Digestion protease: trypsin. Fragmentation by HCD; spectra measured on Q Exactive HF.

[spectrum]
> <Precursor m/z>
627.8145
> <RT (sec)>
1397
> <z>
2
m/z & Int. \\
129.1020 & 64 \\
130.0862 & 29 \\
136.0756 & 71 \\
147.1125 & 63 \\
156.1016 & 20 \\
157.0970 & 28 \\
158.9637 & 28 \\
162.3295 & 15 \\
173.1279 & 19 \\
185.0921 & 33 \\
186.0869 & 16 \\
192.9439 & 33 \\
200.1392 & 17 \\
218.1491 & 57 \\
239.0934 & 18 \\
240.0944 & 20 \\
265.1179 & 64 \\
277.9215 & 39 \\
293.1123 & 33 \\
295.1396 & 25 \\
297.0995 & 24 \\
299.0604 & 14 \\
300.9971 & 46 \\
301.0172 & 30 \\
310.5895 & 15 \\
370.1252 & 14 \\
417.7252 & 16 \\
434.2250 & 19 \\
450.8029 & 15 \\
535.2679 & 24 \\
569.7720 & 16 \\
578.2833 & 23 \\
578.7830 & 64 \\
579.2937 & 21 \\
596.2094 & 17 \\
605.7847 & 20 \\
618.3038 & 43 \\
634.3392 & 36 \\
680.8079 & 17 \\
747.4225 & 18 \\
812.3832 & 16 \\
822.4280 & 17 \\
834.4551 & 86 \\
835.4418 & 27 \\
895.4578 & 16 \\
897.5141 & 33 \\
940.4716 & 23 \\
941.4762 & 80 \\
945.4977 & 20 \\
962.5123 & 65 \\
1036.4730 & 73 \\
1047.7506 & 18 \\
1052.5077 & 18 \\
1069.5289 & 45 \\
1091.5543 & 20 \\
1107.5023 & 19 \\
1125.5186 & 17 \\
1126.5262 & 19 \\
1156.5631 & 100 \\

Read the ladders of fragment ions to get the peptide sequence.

The precursor's neutral mass is 1253.614 Da, given m/z 627.8145 and charge 2+.

y series, reading in from the C-terminus, initial value water plus a proton (19.018):
y1 147.1125: +128.0947 = K
y? 434.2250: +287.1125 = a gap (could be T + W, in either order)
y? 634.3392: +200.1142 = a gap (could be L/I + S, or T + V, in either order)
y? 747.4225: +113.0833 = L/I
y? 834.4551: +87.0326 = S
y? 962.5123: +128.0572 = Q
y? 1091.5543: +129.0420 = E
Last y ion to whole peptide (MH+): 163.07 = Y

That gives YEQSL(200.1142 Da)(287.1125 Da)K; these steps do not settle the rest. L stands for leucine or isoleucine, which have the same mass.

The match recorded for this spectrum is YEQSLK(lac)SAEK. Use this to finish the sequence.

K(lac) accounts for the 200.1142 gap (calc. 200.116).
SAE accounts for the 287.1125 gap (calc. 287.112).
Calculated mass 1253.614 Da; observed 1253.614 Da.

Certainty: 85%
Peak labels:
* 147.11 = y1
* 434.23 = y4
* 634.34 = y5
* 747.42 = y6
* 834.46 = y7
* 962.51 = y8
* 1091.55 = y9
* 293.11 = b2
* 129.10 = y1-H2O
* 130.09 = y1-NH3
* 265.12 = a2
* 136.08 = immonium Y